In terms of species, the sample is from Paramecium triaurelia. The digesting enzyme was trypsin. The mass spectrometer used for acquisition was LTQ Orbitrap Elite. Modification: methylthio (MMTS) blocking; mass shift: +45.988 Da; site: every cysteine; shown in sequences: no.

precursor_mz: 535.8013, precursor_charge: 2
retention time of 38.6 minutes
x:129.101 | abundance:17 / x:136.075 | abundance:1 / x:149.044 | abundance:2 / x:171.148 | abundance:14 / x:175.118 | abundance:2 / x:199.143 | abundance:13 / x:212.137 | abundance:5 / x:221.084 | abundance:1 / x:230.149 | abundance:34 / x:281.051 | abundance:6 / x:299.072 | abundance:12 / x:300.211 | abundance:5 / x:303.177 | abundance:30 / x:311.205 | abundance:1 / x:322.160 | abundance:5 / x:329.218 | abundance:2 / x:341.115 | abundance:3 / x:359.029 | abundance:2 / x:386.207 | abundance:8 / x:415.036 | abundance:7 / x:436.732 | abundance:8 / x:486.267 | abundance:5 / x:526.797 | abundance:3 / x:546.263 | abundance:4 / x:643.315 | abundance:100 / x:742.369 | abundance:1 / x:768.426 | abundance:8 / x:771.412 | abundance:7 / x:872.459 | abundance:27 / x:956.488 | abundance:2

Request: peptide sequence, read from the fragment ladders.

For precursor m/z 535.8013 and charge 2+: neutral mass 1069.588 Da.

y ladder from the C-terminus, baseline water + proton = 19.018:
y1 175.118: +156.100 = R
y2 303.177: +128.059 = Q
y ion 546.263: +243.086 = possibly D + Q, or E + N, or G + W (order not shown)
y ion 643.315: +97.052 = P
y ion 771.412: +128.097 = K
y ion 872.459: +101.047 = T
Gap between the last y ion and the whole peptide (MH+): 198.14 = perhaps V + V

b series (read from the N-terminus; start 1.007, a proton):
b2 199.143: +198.136 = perhaps V + V
b ion 768.426: +569.283 = residues left unassigned
From: last b ion; to: whole peptide (MH+ - H2O); difference: 284.16 = possibly Q + R (order not shown)

So far the sequence reads [gap 198.136]TKP[gap 243.086]QR, with masses in place of the unread parts.

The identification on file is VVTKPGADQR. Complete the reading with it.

VV weighs 198.137, for the gap of 198.136.
GAD weighs 243.086, for the gap of 243.086.
Calculated mass 1069.588 Da; observed 1069.588 Da.

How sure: near certain, 99%
Peaks accounted for: a2 171.148 | y1 175.118 | b2 199.143 | TK internal 230.149 | y2 303.177 | VTK-H2O internal 311.205 | y6^2 322.160 | VTK internal 329.218 | y7^2 386.207 | y8^2 436.732 | y9^2 486.267 | prec-H2O^2 526.797 | y5 546.263 | y6 643.315 | b8 768.426 | y7 771.412 | y8 872.459